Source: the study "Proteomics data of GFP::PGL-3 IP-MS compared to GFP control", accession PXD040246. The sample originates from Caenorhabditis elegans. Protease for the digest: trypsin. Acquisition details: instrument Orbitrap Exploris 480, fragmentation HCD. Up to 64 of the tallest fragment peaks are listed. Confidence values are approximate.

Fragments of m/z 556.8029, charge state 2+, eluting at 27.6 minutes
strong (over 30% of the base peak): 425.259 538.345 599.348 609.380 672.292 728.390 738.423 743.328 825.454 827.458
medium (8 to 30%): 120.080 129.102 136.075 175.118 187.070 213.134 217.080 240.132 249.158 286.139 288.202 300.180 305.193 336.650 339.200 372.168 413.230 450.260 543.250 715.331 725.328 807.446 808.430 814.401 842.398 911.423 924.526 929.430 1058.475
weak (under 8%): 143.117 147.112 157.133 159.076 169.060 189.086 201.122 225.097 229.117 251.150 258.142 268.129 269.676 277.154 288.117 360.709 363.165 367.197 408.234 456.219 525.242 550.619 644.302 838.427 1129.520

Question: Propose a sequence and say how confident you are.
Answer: EGVVEPEVVR (almost certain, 99%)

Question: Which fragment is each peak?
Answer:
ion	m/z
y(1)+	175.118
y(5)+	599.348
y(5)++	300.180
y(6)+	728.390
y(7)+	827.458
b(2)+	187.070
b(3)+	286.139
b(2)-H2O+	169.060
b(3)-H2O+	268.129
b(4)-H2O+	367.197
a(2)+	159.076
a(3)+	258.142

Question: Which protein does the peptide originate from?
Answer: Kinetochore null protein 2 (knl-2, O44548), residues 657 to 666.

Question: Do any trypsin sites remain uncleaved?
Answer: None present.

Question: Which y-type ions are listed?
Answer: y1, y5, y6 and y7.

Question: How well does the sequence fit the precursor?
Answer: +3.5 ppm, based on a calculated m/z of 556.8009.